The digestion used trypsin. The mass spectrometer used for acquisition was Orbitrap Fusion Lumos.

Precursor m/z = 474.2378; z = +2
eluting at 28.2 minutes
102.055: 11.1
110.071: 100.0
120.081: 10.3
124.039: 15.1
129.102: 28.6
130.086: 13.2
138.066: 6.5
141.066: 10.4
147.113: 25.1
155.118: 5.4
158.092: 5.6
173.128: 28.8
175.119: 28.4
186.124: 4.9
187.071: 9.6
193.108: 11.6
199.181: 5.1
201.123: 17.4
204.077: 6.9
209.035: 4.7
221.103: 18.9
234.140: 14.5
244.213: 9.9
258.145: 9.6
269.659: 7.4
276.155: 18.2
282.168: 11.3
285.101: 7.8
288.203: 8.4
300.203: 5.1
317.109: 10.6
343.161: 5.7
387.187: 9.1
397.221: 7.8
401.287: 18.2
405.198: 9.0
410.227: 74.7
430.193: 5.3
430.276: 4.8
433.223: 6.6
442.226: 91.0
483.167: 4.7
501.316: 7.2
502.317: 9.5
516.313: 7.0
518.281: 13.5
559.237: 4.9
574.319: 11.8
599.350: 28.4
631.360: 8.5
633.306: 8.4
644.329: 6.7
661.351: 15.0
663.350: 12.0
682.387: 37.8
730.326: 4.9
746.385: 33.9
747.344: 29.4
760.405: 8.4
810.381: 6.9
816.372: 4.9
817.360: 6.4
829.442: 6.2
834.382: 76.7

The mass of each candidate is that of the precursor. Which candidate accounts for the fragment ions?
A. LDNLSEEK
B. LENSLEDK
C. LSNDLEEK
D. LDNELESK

C, namely LSNDLEEK. For the b and y ions, the match counts are 5 for A, 2 for B, 9 for C and 3 for D.

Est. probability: 0.99
Labelled peaks:
147.113,y1
276.155,y2
405.198,y3
518.281,y4
633.306,y5
747.344,y6
834.382,y7
201.123,b2
430.193,b4
129.102,y1-H2O
130.086,y1-NH3
258.145,y2-H2O
387.187,y3-H2O
730.326,y6-NH3
816.372,y7-H2O
817.360,y7-NH3
173.128,a2
317.109,int. SND
343.161,int. NDL
102.055,immonium E
Likely also present: HM(+15.99)M(+15.99)DLLR (2+), giving y1 175.119, b2 285.101, y2 288.203, y3 401.287, y4 516.313, y5 663.350, y6 810.381